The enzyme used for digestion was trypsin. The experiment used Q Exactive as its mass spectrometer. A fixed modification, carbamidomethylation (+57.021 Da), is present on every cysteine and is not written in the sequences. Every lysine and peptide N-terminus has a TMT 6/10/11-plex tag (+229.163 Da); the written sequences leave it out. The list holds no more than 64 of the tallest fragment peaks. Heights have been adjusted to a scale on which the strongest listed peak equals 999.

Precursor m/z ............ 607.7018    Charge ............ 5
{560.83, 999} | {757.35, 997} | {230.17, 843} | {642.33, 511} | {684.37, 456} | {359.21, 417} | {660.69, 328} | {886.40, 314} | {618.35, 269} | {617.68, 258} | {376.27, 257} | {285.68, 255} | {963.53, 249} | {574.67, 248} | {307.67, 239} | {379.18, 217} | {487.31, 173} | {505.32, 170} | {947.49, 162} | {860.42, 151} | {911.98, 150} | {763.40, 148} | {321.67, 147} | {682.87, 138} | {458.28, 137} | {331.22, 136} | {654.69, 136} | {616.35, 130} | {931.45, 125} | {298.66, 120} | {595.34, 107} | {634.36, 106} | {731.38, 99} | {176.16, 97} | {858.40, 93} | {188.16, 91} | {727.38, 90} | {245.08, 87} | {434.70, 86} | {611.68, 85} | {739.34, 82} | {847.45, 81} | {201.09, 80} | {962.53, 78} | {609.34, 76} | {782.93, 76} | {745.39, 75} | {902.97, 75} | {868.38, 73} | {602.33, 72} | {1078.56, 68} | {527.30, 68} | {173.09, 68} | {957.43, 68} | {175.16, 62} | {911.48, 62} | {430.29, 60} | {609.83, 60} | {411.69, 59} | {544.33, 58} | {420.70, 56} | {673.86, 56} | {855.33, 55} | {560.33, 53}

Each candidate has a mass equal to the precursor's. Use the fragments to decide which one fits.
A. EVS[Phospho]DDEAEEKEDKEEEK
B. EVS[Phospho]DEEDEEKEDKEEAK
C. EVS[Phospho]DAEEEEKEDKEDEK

EVS[Phospho]DDEAEEKEDKEEEK (A). The number of matched b and y ions is 15 for A, 3 for B and 4 for C.

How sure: 99%
Annotation: {"y1": 376.27, "y2": 505.32, "y3": 634.36, "y4": 763.40, "y5^2+": 560.83, "y6^2+": 618.35, "y7^2+": 682.87, "y8^3+": 574.67, "y9^3+": 617.68, "y10^3+": 660.69, "y11^3+": 684.37, "y12^3+": 727.38, "b1": 359.21, "b2": 458.28, "b5": 855.33, "y2-H2O": 487.31, "y3-H2O": 616.35, "y4-H2O": 745.39, "y6-H2O^2+": 609.34, "y6-NH3^2+": 609.83, "y7-H2O^2+": 673.86, "b3-H3PO4": 527.30, "b4-H3PO4": 642.33, "b5-H3PO4": 757.35, "b6-H3PO4": 886.40, "b7-H3PO4": 957.43, "a1": 331.22, "a2": 430.29, "EA-CO internal": 173.09, "EA internal": 201.09, "DE internal": 245.08, "KED internal": 602.33, "EKED internal": 731.38, "tag ion": 230.17}